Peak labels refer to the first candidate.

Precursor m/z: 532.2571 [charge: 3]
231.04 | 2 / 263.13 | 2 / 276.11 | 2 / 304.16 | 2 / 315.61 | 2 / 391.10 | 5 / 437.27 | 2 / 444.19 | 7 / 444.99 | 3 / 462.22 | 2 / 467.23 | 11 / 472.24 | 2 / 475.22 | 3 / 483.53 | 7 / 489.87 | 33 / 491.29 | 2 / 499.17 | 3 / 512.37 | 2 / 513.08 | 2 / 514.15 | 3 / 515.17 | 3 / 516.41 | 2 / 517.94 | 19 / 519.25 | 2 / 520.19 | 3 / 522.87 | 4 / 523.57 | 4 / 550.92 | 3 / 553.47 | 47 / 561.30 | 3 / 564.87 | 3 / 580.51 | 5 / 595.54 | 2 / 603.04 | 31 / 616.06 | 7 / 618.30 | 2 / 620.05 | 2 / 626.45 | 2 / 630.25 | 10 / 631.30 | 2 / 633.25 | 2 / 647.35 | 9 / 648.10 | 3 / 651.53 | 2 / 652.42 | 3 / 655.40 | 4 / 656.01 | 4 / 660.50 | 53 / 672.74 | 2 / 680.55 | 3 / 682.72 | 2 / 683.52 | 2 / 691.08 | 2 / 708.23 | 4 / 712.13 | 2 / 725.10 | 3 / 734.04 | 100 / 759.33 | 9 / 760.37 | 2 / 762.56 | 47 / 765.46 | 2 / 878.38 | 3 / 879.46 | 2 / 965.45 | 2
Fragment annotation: y2 +ER (304.16), y3 +Y (467.23), y4 +Y (630.25), y5 +E (759.33), y6^2+ +K (444.19), y7^2+ +F (517.94), y8^2+ +A (553.47), y9^2+ +V (603.04), y10^2+ +D (660.50), y11^2+ +F (734.04), y11^3+ (489.87), y12^2+ +G (762.56), b3 +AGF (276.11), b4 +D (391.10), b6 +VA (561.30), b7 +F (708.23), b9 +KE (965.45), b10^2+ +Y (564.87), y4 M+1 (631.30), y5 M+1 (760.37)
Putative IDs: {"AGFDVAFKEYYER": 0.99}
Modifications: none
Monoisotopic mass: 1593.7464 Da
Error: +1.9 ppm
Matched intensity: 75%
Bonds covered: 11 of 12
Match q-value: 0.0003
From protein: Sieve element occlusion (KIW84_063245, A0A9D4W9K0)
Organism: Pisum sativum
Precursor neutral mass: 1593.749 Da
Order not shown by the fragments: E12-R13

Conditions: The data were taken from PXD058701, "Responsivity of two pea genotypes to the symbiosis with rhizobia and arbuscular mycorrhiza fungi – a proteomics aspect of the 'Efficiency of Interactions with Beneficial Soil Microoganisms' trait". Sample from Lathyrus oleraceus. Conditions of this sample: strain: k-3358 (low responsive); material: root; treatment: non-inoculated control; time: 4 weeks growth; medium: non-sterile soil. Peptides were produced with trypsin as the protease. Acquired on LTQ Orbitrap with CID. Fragment m/z values are accurate only to about 0.5.